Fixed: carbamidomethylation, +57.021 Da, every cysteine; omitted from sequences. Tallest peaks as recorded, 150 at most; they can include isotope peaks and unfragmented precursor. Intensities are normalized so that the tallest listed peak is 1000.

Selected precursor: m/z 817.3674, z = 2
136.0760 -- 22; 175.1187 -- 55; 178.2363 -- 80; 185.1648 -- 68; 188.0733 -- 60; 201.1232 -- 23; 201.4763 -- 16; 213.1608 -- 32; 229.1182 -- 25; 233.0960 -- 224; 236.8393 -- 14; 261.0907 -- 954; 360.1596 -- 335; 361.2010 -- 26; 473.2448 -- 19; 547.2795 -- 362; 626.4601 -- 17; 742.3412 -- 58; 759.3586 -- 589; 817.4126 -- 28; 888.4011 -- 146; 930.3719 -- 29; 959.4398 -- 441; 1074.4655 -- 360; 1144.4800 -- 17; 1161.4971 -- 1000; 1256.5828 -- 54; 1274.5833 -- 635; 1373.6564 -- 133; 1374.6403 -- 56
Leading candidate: MEVLSDAEPDWWR [99%]
Elemental formula: C73H104N18O23S
Mass error: -2.4 ppm
Explained intensity: 94%
Bonds covered: 10 of 12
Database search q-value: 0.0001
Annotated peaks: 175.1187: y1+, 361.2010: y2+, 547.2795: y3+, 759.3586: y5+, 888.4011: y6+, 959.4398: y7+, 1074.4655: y8+, 1161.4971: y9+, 1274.5833: y10+, 1373.6564: y11+, 261.0907: b2+, 360.1596: b3+, 473.2448: b4+, 1144.4800: y9-NH3+, 1256.5828: y10-H2O+, 233.0960: a2+, 185.1648: internal VL-CO, 201.1232: internal LS, 213.1608: internal VL, 229.1182: internal EV

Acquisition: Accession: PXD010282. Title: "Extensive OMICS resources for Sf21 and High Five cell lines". The study covers Spodoptera frugiperda and Trichoplusia ni. Digestion: trypsin. Where isotope peaks gave a fragment's charge, it was converted to its singly charged m/z.